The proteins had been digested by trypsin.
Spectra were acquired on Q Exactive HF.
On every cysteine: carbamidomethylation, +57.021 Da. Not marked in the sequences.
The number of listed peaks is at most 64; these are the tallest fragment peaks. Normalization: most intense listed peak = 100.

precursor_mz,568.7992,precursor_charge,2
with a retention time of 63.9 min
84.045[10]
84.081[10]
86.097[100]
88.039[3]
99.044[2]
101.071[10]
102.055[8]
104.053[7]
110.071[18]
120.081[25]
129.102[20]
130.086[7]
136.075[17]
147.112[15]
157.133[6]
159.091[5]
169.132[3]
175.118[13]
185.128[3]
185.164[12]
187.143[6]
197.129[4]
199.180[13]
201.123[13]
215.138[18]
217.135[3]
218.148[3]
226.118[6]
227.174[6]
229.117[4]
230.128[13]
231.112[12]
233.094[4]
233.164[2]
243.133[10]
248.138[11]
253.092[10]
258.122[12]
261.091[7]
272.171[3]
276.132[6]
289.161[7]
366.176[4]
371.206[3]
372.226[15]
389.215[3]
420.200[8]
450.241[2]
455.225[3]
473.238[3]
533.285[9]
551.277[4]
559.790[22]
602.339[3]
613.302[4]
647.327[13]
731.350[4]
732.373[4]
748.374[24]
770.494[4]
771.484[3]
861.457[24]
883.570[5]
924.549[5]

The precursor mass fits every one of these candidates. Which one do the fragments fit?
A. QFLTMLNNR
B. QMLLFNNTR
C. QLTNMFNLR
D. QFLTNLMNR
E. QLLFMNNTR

D, sequence QFLTNLMNR. b and y ion matches: 7 for A, 1 for B, 1 for C, 9 for D and 1 for E.

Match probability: 99%
Peak labels: 84.045 (Imm-Q-NH3), 86.097 (Imm-L/I), 101.071 (a1), 104.053 (Imm-M), 120.081 (Imm-F), 175.118 (y1), 187.143 (internal LT-CO), 197.129 (internal LT-H2O), 215.138 (internal LT), 248.138 (a2), 258.122 (b2-H2O), 276.132 (b2), 289.161 (y2), 366.176 (y6-NH3++), 371.206 (b3-H2O), 389.215 (b3), 420.200 (y3), 473.238 (b4-NH3), 533.285 (y4), 559.790 (p-H2O++), 647.327 (y5), 731.350 (y6-NH3), 748.374 (y6), 861.457 (y7)